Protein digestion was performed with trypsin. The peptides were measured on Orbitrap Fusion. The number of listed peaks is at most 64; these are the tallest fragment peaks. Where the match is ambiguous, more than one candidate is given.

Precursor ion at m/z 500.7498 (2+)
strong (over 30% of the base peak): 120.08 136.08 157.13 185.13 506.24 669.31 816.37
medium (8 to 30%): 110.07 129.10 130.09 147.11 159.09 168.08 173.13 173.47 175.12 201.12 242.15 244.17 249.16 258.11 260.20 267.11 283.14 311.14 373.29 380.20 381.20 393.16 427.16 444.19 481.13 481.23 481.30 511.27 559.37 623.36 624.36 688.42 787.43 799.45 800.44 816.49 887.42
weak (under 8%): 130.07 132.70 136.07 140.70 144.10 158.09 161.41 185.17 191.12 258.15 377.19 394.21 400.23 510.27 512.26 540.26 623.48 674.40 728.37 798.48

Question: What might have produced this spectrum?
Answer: LAFYLC(+58.01)GR (confidence 0.99)

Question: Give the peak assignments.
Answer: 120.08 immonium F | 136.08 immonium Y | 157.13 a2 | 158.09 y1-NH3 | 175.12 y1 | 185.13 b2 | 283.14 int FY-CO | 311.14 int FY | 393.16 y3 | 506.24 y4 | 669.31 y5 | 816.37 y6 | 887.42 y7